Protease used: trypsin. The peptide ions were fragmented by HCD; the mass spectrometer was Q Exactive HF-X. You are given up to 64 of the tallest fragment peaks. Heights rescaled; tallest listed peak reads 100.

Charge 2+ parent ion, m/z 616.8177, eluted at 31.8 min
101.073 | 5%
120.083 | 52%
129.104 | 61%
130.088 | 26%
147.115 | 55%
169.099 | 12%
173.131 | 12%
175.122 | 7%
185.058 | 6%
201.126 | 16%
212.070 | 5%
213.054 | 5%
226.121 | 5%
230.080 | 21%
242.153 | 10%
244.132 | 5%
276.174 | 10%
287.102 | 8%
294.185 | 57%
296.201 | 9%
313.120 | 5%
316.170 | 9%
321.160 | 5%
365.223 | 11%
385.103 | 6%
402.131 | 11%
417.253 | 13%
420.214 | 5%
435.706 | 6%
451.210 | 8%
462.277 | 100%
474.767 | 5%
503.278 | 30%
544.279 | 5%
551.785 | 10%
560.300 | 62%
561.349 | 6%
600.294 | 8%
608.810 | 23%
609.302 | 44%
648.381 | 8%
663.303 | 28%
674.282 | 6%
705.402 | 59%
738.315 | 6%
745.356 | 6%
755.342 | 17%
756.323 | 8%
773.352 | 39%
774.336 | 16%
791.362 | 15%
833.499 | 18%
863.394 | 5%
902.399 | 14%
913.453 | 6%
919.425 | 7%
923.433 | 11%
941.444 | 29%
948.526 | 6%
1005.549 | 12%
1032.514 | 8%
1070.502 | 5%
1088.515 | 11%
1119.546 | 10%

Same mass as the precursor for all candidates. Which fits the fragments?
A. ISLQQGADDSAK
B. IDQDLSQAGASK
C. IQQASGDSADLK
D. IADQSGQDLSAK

A = ISLQQGADDSAK. The matched b and y ions number 8 for A, 2 for B, 4 for C and 2 for D.

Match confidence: almost certain
Ion assignments: 129.104 -> y1-H2O | 147.115 -> y1 | 773.352 -> y8-H2O | 663.303 -> y7 | 130.088 -> y1-NH3 | 201.126 -> b2 | 774.336 -> y8-NH3 | 791.362 -> y8 | 902.399 -> y9-NH3 | 173.131 -> a2 | 1119.546 -> y11 | 296.201 -> b3-H2O | 451.210 -> y9-H2O^2 | 1032.514 -> y10 | 919.425 -> y9 | 420.214 -> y4 | 101.073 -> Imm-Q